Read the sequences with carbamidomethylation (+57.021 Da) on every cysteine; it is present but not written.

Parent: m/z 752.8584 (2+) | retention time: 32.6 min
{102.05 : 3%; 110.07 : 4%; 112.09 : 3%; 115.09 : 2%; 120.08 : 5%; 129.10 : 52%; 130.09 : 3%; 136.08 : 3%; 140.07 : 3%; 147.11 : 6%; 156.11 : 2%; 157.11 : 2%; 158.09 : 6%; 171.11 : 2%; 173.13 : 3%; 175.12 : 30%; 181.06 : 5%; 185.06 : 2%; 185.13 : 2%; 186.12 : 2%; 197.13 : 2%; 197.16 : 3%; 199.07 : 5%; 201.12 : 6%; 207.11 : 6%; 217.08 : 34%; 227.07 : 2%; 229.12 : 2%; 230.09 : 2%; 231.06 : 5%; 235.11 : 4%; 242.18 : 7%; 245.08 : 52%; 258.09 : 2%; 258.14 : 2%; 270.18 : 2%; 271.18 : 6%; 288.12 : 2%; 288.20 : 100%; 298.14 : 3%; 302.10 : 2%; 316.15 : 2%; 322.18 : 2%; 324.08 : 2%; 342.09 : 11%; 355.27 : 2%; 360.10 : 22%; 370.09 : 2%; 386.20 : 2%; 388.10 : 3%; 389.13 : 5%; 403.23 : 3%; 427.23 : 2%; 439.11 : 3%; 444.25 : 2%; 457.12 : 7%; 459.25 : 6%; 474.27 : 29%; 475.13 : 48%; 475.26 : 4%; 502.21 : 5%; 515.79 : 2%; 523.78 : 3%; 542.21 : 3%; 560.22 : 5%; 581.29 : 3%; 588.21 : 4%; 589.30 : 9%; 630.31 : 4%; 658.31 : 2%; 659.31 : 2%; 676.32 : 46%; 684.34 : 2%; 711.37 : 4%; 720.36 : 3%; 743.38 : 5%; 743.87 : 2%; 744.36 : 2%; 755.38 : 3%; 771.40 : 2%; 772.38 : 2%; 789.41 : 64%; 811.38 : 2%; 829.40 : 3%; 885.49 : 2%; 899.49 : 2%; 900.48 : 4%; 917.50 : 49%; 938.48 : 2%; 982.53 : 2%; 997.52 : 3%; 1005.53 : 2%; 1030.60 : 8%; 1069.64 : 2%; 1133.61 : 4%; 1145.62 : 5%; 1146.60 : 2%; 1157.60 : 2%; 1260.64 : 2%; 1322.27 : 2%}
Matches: {"DEDDIKLSDADLR": "99%"}
Mods: none
Elemental formula: C61H101N17O27
Share of listed intensity explained: 75%
Bonds covered: 11 of 12
Observed mass: 1503.702 Da
Residues the ladder does not order: D1-E2
Explained peaks:
- y1, 175.12
- y2, 288.20
- y3, 403.23
- y4, 474.27
- y5, 589.30
- y6, 676.32
- y7, 789.41
- y8, 917.50
- y8++, 459.25
- y9, 1030.60
- y9++, 515.79
- y10, 1145.62
- y11, 1260.64
- b2, 245.08
- b3, 360.10
- b4, 475.13
- b5, 588.21
- b7, 829.40
- y1-H2O, 157.11
- y1-NH3, 158.09
- y2-NH3, 271.18
- y3-NH3, 386.20
- y6-NH3, 659.31
- y7-H2O, 771.40
- y7-NH3, 772.38
- y8-H2O, 899.49
- y8-NH3, 900.48
- b2-H2O, 227.07
- b3-H2O, 342.09
- b4-H2O, 457.12
- b7-H2O, 811.38
- a2, 217.08
- a5, 560.22
- internal LS-CO, 173.13
- internal LS, 201.12
- internal DI, 229.12
- internal DD, 231.06
- internal IK, 242.18
- internal LSD-H2O, 298.14
- internal DAD, 302.10
- internal LSD, 316.15
- internal IKL, 355.27
- internal SDAD, 389.13
- internal KLSD, 444.25
- immonium E, 102.05
- immonium R-NH3, 112.09

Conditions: Experimental condition: run type: standard. Method used for fragmentation: HCD. Source: synthetic peptides.